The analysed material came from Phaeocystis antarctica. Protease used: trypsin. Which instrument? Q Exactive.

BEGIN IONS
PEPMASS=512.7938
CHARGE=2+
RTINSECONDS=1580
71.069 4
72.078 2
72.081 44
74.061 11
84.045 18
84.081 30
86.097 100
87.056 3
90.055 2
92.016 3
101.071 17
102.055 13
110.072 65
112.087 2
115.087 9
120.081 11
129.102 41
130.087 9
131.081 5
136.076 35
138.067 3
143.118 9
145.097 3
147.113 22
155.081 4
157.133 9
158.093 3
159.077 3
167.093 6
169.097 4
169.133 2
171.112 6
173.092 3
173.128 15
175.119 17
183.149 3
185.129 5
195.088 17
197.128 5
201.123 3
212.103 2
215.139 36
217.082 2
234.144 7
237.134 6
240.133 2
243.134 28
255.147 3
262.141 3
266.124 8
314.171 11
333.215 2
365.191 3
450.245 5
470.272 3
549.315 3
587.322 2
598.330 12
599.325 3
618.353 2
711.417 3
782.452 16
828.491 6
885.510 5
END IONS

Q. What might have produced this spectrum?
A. LEALGAHVSK
Match probability: 99%

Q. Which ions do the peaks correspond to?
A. 147.113 = y1 +K; 234.144 = y2 +S; 333.215 = y3 +V; 470.272 = y4 +H; 598.330 = y6 +GA; 711.417 = y7 +L; 782.452 = y8 +A; 243.134 = b2 +LE; 314.171 = b3 +A; 129.102 = y1-H2O; 130.087 = y1-NH3; 215.139 = a2; 143.118 = internal-LG-CO; 157.133 = internal-AL-CO; 171.112 = internal-LG; 185.129 = internal-AL; 237.134 = internal-HV; 266.124 = internal-GAH; 365.191 = internal-GAHV; 72.081 = V immonium; 84.045 = E-H2O immonium; 84.081 = K-NH3 immonium; 86.097 = L/I immonium; 102.055 = E immonium; 110.072 = H immonium

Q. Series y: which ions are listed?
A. y1, y2, y3, y4, y6, y7 and y8.

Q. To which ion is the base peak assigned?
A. The signal at m/z 86.097 is annotated L/I immonium: the immonium ion of leucine or isoleucine.

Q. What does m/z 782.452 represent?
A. For m/z 782.452, the assignment is y8: the last 8 residues (ALGAHVSK), charge 1+.

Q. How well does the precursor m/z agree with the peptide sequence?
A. Calculation gives m/z 512.7929, hence an error of +1.7 ppm.